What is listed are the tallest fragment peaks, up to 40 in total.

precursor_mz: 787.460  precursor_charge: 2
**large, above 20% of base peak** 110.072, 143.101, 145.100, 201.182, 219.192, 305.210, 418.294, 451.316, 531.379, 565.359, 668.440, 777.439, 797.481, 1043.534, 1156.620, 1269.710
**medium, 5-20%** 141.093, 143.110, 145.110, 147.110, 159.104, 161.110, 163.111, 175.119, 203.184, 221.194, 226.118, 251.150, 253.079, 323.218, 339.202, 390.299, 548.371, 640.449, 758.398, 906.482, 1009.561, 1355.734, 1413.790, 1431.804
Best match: [+304.2054]-ILHEPDNK[+304.2054], firm
PTMs: an iTRAQ 8-plex tag on the N-terminus and an iTRAQ 8-plex tag on K8; Chemical formula: C56[13C]14H116N18[15N]2O20; Monoisotopic mass: 1572.9085 Da; Order not shown by the fragments: P5-D6
Peaks accounted for:
418.294,b1
777.439,y4
531.379,b2
797.481,b4
305.210,tag ion
565.359,y2
668.440,b3
451.316,y1
1043.534,y6
1156.620,y7
110.072,immonium H
390.299,a1
906.482,y5
640.449,a3
1009.561,b6
251.150,internal LH

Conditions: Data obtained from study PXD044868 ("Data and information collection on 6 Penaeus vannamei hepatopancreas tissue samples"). Sample: Penaeus vannamei. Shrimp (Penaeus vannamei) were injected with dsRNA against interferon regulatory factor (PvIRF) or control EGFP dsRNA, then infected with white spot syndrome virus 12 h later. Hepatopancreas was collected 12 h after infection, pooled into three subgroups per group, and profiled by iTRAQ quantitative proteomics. Conditions of this sample: material: hepatopancreas; treatment: white spot syndrome virus infection; time: 12 h post infection. The enzyme used for digestion was trypsin. The spectra were recorded on Q Exactive HF.